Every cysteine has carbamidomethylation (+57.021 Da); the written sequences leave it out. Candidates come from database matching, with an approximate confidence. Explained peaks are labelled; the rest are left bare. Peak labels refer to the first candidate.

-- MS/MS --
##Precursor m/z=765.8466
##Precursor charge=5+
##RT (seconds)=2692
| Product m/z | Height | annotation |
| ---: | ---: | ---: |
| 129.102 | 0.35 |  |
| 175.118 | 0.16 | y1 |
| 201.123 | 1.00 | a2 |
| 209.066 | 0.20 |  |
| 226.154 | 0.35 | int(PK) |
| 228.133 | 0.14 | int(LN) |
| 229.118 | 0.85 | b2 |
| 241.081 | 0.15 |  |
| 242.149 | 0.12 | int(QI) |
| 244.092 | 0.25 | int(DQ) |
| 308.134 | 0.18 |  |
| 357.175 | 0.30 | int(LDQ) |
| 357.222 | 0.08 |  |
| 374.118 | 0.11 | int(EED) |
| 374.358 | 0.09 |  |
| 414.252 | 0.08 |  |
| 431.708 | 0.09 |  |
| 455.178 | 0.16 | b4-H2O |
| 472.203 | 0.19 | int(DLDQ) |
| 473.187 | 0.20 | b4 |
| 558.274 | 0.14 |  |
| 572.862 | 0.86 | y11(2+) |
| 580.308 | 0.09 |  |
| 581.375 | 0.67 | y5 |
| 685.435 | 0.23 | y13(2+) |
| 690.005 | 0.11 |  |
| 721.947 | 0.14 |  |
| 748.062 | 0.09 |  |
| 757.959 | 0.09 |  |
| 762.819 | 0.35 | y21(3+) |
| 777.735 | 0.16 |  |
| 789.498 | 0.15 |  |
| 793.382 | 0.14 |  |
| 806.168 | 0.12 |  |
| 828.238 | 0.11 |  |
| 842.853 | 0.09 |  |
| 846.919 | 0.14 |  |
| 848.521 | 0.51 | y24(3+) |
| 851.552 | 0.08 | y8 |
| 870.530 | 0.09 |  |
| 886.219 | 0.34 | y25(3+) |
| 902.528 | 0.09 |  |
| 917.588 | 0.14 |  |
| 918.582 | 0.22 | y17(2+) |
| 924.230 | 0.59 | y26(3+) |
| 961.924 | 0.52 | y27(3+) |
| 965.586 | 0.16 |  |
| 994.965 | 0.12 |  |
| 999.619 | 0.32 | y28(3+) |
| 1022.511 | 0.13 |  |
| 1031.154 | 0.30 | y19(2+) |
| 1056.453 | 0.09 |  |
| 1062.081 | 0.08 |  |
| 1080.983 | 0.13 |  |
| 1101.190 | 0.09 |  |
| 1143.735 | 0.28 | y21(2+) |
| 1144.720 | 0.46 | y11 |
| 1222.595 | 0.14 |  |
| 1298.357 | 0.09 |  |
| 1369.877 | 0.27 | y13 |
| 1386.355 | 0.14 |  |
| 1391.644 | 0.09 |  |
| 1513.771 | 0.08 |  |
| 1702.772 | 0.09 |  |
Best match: VEEDLDQILNLGAEPKPKPQLKPKPPVAAKPVIPR
P(correct): 90%
Other contenders: none close
Modified residues: none
Monoisotopic mass: 3824.1928 Da
Error: +1.0 ppm
Matched intensity: 68%
Bond coverage: 15 of 34
From protein: HCLS1-binding protein 3 (HS1BP3, Q53T59)
Position in protein: 308-342
Measured neutral mass: 3824.197 Da

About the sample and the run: Source species: Homo sapiens. Recorded for this sample: clinical group: histologically normal; time: fetal; material: heart; extract: basic reversed-phase peptide fractionation; method: basic reversed-phase fractionation, LTQ Orbitrap Elite; fraction: 27. The digesting enzyme was trypsin. Fragmentation mode: HCD.